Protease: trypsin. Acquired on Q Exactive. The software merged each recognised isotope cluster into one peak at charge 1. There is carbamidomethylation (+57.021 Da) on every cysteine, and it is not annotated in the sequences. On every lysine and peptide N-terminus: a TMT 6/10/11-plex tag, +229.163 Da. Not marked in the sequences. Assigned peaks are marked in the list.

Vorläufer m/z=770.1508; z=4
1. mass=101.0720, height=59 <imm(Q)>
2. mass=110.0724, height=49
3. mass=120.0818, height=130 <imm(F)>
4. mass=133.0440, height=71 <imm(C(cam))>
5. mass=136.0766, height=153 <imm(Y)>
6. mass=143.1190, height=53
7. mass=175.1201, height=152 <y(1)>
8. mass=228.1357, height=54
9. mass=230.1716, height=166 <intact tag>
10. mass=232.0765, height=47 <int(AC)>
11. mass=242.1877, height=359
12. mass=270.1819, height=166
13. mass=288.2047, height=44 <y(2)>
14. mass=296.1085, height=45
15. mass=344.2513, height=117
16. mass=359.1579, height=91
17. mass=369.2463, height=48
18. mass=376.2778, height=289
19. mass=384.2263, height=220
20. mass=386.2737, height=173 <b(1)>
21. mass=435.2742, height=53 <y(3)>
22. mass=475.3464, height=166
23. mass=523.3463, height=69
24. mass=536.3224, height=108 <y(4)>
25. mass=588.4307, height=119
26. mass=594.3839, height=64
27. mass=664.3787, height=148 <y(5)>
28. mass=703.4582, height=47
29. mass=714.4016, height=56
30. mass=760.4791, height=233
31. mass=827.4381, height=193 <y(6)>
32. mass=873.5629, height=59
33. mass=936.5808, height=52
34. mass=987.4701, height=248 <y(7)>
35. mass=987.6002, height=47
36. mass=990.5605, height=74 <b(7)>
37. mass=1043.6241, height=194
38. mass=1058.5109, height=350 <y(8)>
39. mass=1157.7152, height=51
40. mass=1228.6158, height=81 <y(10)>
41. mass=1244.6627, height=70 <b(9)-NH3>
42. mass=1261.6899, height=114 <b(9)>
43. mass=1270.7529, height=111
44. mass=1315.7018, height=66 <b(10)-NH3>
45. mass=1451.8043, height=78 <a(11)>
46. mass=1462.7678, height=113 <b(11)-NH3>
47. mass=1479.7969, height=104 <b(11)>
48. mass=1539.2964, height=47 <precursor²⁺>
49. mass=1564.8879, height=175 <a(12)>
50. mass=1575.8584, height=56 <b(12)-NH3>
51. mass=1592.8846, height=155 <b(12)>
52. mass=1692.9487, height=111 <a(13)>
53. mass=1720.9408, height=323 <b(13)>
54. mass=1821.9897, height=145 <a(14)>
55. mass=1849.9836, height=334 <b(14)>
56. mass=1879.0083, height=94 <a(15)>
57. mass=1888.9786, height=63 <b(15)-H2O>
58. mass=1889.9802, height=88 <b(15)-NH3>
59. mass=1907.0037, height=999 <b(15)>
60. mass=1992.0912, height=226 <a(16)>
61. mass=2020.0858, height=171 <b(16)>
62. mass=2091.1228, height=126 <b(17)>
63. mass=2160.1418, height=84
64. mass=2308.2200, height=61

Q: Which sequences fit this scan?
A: RPPPPTDRDAFLQEGIACYQTFLR
Chance of being right: 99%

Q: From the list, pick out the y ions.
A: y1, y2, y3, y4, y5, y6, y7, y8 and y10.

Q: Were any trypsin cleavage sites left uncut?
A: Cleavage did not occur after R8; the total is 1.

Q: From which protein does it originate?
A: NAD-glutamate dehydrogenase (gudB, Q0KBX7), residues 864 to 887.

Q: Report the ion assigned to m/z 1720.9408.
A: The m/z 1720.9408 peak is b(13), meaning the first 13 residues (RPPPPTDRDAFLQ), charge 1+.